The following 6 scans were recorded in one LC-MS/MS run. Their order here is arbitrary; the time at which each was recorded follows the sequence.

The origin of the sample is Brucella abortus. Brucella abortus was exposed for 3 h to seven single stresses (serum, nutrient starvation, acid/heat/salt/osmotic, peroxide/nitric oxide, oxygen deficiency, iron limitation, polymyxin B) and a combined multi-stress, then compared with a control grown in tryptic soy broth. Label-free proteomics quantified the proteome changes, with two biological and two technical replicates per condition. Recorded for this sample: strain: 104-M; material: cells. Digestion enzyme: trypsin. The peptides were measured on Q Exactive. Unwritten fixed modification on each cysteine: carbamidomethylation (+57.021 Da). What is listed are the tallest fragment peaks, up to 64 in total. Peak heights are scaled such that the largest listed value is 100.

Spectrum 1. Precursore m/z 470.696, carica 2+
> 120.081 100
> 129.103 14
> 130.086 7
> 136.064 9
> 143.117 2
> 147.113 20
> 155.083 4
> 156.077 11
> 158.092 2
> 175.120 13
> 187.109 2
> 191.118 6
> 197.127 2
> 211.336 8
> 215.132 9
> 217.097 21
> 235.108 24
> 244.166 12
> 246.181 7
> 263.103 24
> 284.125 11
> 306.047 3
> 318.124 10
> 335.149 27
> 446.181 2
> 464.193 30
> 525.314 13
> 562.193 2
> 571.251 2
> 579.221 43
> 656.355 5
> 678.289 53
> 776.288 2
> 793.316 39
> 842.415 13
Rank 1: FDVDECR - 99%
Annotated peaks:
> 120.081 100 [F immonium]
> 129.103 14 [unknown]
> 130.086 7 [unknown]
> 136.064 9 [unknown]
> 143.117 2 [unknown]
> 147.113 20 [unknown]
> 155.083 4 [unknown]
> 156.077 11 [unknown]
> 158.092 2 [y1-17]
> 175.120 13 [y1]
> 187.109 2 [unknown]
> 191.118 6 [unknown]
> 197.127 2 [unknown]
> 211.336 8 [unknown]
> 215.132 9 [unknown]
> 217.097 21 [unknown]
> 235.108 24 [a2]
> 244.166 12 [unknown]
> 246.181 7 [unknown]
> 263.103 24 [b2]
> 284.125 11 [unknown]
> 306.047 3 [unknown]
> 318.124 10 [y2-17]
> 335.149 27 [y2]
> 446.181 2 [y3-18]
> 464.193 30 [y3]
> 525.314 13 [unknown]
> 562.193 2 [y4-17]
> 571.251 2 [unknown]
> 579.221 43 [y4]
> 656.355 5 [unknown]
> 678.289 53 [y5]
> 776.288 2 [y6-17]
> 793.316 39 [y6]
> 842.415 13 [unknown]
Recorded at 26.8 min

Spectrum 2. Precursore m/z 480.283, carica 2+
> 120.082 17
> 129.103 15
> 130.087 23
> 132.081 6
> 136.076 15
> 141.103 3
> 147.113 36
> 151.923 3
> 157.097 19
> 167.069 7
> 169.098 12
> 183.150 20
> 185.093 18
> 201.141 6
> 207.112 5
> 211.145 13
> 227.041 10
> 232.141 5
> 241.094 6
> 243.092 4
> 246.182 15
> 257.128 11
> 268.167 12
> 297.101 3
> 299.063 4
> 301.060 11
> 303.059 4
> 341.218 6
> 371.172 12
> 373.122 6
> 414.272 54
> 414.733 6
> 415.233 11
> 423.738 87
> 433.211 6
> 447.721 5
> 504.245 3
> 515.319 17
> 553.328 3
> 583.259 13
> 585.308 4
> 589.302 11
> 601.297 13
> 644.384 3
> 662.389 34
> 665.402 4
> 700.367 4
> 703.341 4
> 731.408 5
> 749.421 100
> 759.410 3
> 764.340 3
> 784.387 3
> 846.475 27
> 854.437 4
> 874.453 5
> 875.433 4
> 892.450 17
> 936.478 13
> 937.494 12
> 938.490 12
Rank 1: LPSFTPAVK - 99%
Annotated peaks:
> 120.082 17 [F immonium]
> 129.103 15 [y1-18]
> 130.087 23 [y1-17]
> 132.081 6 [unknown]
> 136.076 15 [unknown]
> 141.103 3 [int. PA-28]
> 147.113 36 [y1]
> 151.923 3 [unknown]
> 157.097 19 [int. PS-28]
> 167.069 7 [unknown]
> 169.098 12 [int. PA]
> 183.150 20 [a2]
> 185.093 18 [int. PS]
> 201.141 6 [unknown]
> 207.112 5 [unknown]
> 211.145 13 [b2]
> 227.041 10 [unknown]
> 232.141 5 [unknown]
> 241.094 6 [unknown]
> 243.092 4 [unknown]
> 246.182 15 [y2]
> 257.128 11 [unknown]
> 268.167 12 [int. PAV]
> 297.101 3 [unknown]
> 299.063 4 [unknown]
> 301.060 11 [unknown]
> 303.059 4 [unknown]
> 341.218 6 [unknown]
> 371.172 12 [unknown]
> 373.122 6 [unknown]
> 414.272 54 [y4]
> 414.733 6 [y8-18(2+)]
> 415.233 11 [unknown]
> 423.738 87 [y8(2+)]
> 433.211 6 [int. PSFT]
> 447.721 5 [unknown]
> 504.245 3 [unknown]
> 515.319 17 [y5]
> 553.328 3 [unknown]
> 583.259 13 [unknown]
> 585.308 4 [unknown]
> 589.302 11 [unknown]
> 601.297 13 [int. PSFTPA]
> 644.384 3 [y6-18]
> 662.389 34 [y6]
> 665.402 4 [unknown]
> 700.367 4 [unknown]
> 703.341 4 [unknown]
> 731.408 5 [y7-18]
> 749.421 100 [y7]
> 759.410 3 [unknown]
> 764.340 3 [unknown]
> 784.387 3 [unknown]
> 846.475 27 [y8]
> 854.437 4 [unknown]
> 874.453 5 [unknown]
> 875.433 4 [unknown]
> 892.450 17 [unknown]
> 936.478 13 [unknown]
> 937.494 12 [unknown]
> 938.490 12 [unknown]
Recorded at 44.8 min

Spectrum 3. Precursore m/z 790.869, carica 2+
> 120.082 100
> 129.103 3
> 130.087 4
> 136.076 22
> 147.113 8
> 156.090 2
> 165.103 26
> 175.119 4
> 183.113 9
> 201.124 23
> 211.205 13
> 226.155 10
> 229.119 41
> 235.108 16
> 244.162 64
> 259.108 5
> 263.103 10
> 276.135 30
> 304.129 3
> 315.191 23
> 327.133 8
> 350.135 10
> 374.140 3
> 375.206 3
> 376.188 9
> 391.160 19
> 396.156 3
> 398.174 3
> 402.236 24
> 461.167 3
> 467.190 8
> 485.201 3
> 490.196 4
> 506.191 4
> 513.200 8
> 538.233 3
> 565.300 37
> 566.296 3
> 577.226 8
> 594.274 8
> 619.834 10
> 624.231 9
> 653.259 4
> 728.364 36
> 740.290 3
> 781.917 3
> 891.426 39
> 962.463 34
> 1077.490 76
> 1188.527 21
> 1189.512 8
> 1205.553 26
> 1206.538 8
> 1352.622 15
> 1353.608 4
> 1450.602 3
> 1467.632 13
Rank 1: IDFQDAYYYSAPK - 99%
Annotated peaks:
> 120.082 100 [F immonium]
> 129.103 3 [y1-18]
> 130.087 4 [y1-17]
> 136.076 22 [Y immonium]
> 147.113 8 [y1]
> 156.090 2 [unknown]
> 165.103 26 [unknown]
> 175.119 4 [unknown]
> 183.113 9 [unknown]
> 201.124 23 [a2]
> 211.205 13 [unknown]
> 226.155 10 [y2-18]
> 229.119 41 [b2]
> 235.108 16 [int. AY]
> 244.162 64 [unknown]
> 259.108 5 [unknown]
> 263.103 10 [int. DF]
> 276.135 30 [int. FQ]
> 304.129 3 [unknown]
> 315.191 23 [unknown]
> 327.133 8 [int. YY]
> 350.135 10 [int. DAY]
> 374.140 3 [unknown]
> 375.206 3 [unknown]
> 376.188 9 [b3]
> 391.160 19 [int. DFQ]
> 396.156 3 [unknown]
> 398.174 3 [int. AYY]
> 402.236 24 [y4]
> 461.167 3 [unknown]
> 467.190 8 [unknown]
> 485.201 3 [int. YYSA]
> 490.196 4 [int. YYY]
> 506.191 4 [int. DFQD]
> 513.200 8 [int. DAYY]
> 538.233 3 [unknown]
> 565.300 37 [y5]
> 566.296 3 [unknown]
> 577.226 8 [unknown]
> 594.274 8 [y10-18(2+)]
> 619.834 10 [unknown]
> 624.231 9 [unknown]
> 653.259 4 [unknown]
> 728.364 36 [y6]
> 740.290 3 [unknown]
> 781.917 3 [unknown]
> 891.426 39 [y7]
> 962.463 34 [y8]
> 1077.490 76 [y9]
> 1188.527 21 [y10-17]
> 1189.512 8 [unknown]
> 1205.553 26 [y10]
> 1206.538 8 [unknown]
> 1352.622 15 [y11]
> 1353.608 4 [unknown]
> 1450.602 3 [unknown]
> 1467.632 13 [y12]
Recorded at 54.2 min

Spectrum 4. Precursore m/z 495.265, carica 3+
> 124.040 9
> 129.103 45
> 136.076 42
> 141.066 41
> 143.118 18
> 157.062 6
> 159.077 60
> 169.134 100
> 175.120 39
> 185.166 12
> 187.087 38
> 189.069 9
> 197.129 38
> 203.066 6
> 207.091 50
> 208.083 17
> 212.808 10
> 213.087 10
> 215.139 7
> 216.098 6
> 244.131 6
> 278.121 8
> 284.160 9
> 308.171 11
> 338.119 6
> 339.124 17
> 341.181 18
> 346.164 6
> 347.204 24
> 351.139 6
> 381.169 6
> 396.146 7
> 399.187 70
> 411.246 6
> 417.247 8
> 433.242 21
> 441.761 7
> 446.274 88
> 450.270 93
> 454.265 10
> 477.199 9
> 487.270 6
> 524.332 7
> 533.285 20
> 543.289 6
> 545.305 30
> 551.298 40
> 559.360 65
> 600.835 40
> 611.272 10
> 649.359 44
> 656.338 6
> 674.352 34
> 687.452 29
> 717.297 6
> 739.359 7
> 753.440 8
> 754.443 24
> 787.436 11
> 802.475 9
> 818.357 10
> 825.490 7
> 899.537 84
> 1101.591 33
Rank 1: GEPVSDPDKIVTAR - 99%
Annotated peaks:
> 124.040 9 [unknown]
> 129.103 45 [unknown]
> 136.076 42 [unknown]
> 141.066 41 [unknown]
> 143.118 18 [unknown]
> 157.062 6 [unknown]
> 159.077 60 [a2]
> 169.134 100 [int. PV-28]
> 175.120 39 [y1]
> 185.166 12 [unknown]
> 187.087 38 [unknown]
> 189.069 9 [unknown]
> 197.129 38 [int. PV]
> 203.066 6 [int. SD]
> 207.091 50 [unknown]
> 208.083 17 [unknown]
> 212.808 10 [unknown]
> 213.087 10 [int. DP]
> 215.139 7 [unknown]
> 216.098 6 [unknown]
> 244.131 6 [int. DK]
> 278.121 8 [unknown]
> 284.160 9 [int. PVS]
> 308.171 11 [unknown]
> 338.119 6 [unknown]
> 339.124 17 [unknown]
> 341.181 18 [int. PDK]
> 346.164 6 [unknown]
> 347.204 24 [y3]
> 351.139 6 [unknown]
> 381.169 6 [unknown]
> 396.146 7 [unknown]
> 399.187 70 [int. PVSD]
> 411.246 6 [unknown]
> 417.247 8 [unknown]
> 433.242 21 [y12(3+)]
> 441.761 7 [y8-17(2+)]
> 446.274 88 [y4]
> 450.270 93 [y8(2+)]
> 454.265 10 [int. PDKI]
> 477.199 9 [unknown]
> 487.270 6 [unknown]
> 524.332 7 [unknown]
> 533.285 20 [unknown]
> 543.289 6 [unknown]
> 545.305 30 [unknown]
> 551.298 40 [y10(2+)]
> 559.360 65 [y5]
> 600.835 40 [y11(2+)]
> 611.272 10 [int. PVSDPD]
> 649.359 44 [y12(2+)]
> 656.338 6 [unknown]
> 674.352 34 [unknown]
> 687.452 29 [y6]
> 717.297 6 [unknown]
> 739.359 7 [unknown]
> 753.440 8 [unknown]
> 754.443 24 [unknown]
> 787.436 11 [unknown]
> 802.475 9 [y7]
> 818.357 10 [unknown]
> 825.490 7 [unknown]
> 899.537 84 [y8]
> 1101.591 33 [y10]
Recorded at 32.3 min

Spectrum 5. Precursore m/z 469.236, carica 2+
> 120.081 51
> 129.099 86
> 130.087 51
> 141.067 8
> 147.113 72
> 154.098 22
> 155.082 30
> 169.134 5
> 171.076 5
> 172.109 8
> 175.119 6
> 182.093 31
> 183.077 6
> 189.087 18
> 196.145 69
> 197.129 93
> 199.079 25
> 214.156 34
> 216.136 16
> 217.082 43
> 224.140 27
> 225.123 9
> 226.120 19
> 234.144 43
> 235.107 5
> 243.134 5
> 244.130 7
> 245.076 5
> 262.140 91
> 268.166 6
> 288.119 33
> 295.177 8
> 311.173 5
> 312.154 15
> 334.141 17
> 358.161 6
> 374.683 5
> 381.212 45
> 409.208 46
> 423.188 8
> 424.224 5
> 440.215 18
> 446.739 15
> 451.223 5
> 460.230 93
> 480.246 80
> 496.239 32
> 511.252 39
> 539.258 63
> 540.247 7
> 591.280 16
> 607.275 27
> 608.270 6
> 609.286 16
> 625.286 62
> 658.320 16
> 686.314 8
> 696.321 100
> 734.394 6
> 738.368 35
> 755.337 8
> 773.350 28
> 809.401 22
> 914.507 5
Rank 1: QLSEAFDK - 99%
Annotated peaks:
> 120.081 51 [F immonium]
> 129.099 86 [unknown]
> 130.087 51 [y1-17]
> 141.067 8 [unknown]
> 147.113 72 [y1]
> 154.098 22 [unknown]
> 155.082 30 [unknown]
> 169.134 5 [unknown]
> 171.076 5 [unknown]
> 172.109 8 [unknown]
> 175.119 6 [unknown]
> 182.093 31 [unknown]
> 183.077 6 [unknown]
> 189.087 18 [int. SE-28]
> 196.145 69 [unknown]
> 197.129 93 [unknown]
> 199.079 25 [unknown]
> 214.156 34 [a2]
> 216.136 16 [unknown]
> 217.082 43 [int. SE]
> 224.140 27 [b2-18]
> 225.123 9 [b2-17]
> 226.120 19 [unknown]
> 234.144 43 [unknown]
> 235.107 5 [unknown]
> 243.134 5 [unknown]
> 244.130 7 [y2-18]
> 245.076 5 [unknown]
> 262.140 91 [y2]
> 268.166 6 [unknown]
> 288.119 33 [int. SEA]
> 295.177 8 [unknown]
> 311.173 5 [b3-18]
> 312.154 15 [b3-17]
> 334.141 17 [int. AFD]
> 358.161 6 [unknown]
> 374.683 5 [unknown]
> 381.212 45 [unknown]
> 409.208 46 [y3]
> 423.188 8 [unknown]
> 424.224 5 [unknown]
> 440.215 18 [b4-18]
> 446.739 15 [unknown]
> 451.223 5 [unknown]
> 460.230 93 [prec-18(2+)]
> 480.246 80 [y4]
> 496.239 32 [unknown]
> 511.252 39 [b5-18]
> 539.258 63 [unknown]
> 540.247 7 [unknown]
> 591.280 16 [y5-18]
> 607.275 27 [unknown]
> 608.270 6 [unknown]
> 609.286 16 [y5]
> 625.286 62 [unknown]
> 658.320 16 [b6-18]
> 686.314 8 [unknown]
> 696.321 100 [y6]
> 734.394 6 [unknown]
> 738.368 35 [unknown]
> 755.337 8 [unknown]
> 773.350 28 [b7-18]
> 809.401 22 [y7]
> 914.507 5 [unknown]
Probable second peptide in the scan: QAIEDFSK/2 at m/z 469.24, with 234.144 -> y2; 381.212 -> y3; 496.239 -> y4; 625.286 -> y5; 738.368 -> y6
Recorded at 29.4 min

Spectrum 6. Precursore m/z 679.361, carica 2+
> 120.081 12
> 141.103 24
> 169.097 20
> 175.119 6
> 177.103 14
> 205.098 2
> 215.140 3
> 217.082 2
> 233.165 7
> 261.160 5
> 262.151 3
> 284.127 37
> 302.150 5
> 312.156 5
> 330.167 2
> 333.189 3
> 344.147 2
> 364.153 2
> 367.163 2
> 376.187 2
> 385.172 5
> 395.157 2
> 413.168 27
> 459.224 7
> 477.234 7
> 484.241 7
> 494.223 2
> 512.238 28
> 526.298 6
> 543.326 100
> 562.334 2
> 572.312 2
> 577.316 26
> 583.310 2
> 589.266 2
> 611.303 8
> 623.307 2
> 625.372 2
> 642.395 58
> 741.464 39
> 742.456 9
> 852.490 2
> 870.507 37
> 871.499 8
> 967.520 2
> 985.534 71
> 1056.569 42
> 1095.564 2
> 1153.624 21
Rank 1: GFPADEVVPLASR - 99%
Annotated peaks:
> 120.081 12 [F immonium]
> 141.103 24 [int. PA-28]
> 169.097 20 [int. PA]
> 175.119 6 [y1]
> 177.103 14 [a2]
> 205.098 2 [b2]
> 215.140 3 [unknown]
> 217.082 2 [unknown]
> 233.165 7 [unknown]
> 261.160 5 [unknown]
> 262.151 3 [y2]
> 284.127 37 [int. PAD]
> 302.150 5 [b3]
> 312.156 5 [unknown]
> 330.167 2 [unknown]
> 333.189 3 [y3]
> 344.147 2 [int. DEV]
> 364.153 2 [unknown]
> 367.163 2 [unknown]
> 376.187 2 [unknown]
> 385.172 5 [unknown]
> 395.157 2 [unknown]
> 413.168 27 [int. PADE]
> 459.224 7 [unknown]
> 477.234 7 [unknown]
> 484.241 7 [unknown]
> 494.223 2 [unknown]
> 512.238 28 [int. PADEV]
> 526.298 6 [y5-17]
> 543.326 100 [y5]
> 562.334 2 [unknown]
> 572.312 2 [unknown]
> 577.316 26 [y11(2+)]
> 583.310 2 [unknown]
> 589.266 2 [unknown]
> 611.303 8 [int. PADEVV]
> 623.307 2 [unknown]
> 625.372 2 [y6-17]
> 642.395 58 [y6]
> 741.464 39 [y7]
> 742.456 9 [unknown]
> 852.490 2 [y8-18]
> 870.507 37 [y8]
> 871.499 8 [unknown]
> 967.520 2 [y9-18]
> 985.534 71 [y9]
> 1056.569 42 [y10]
> 1095.564 2 [unknown]
> 1153.624 21 [y11]
Recorded at 54.3 min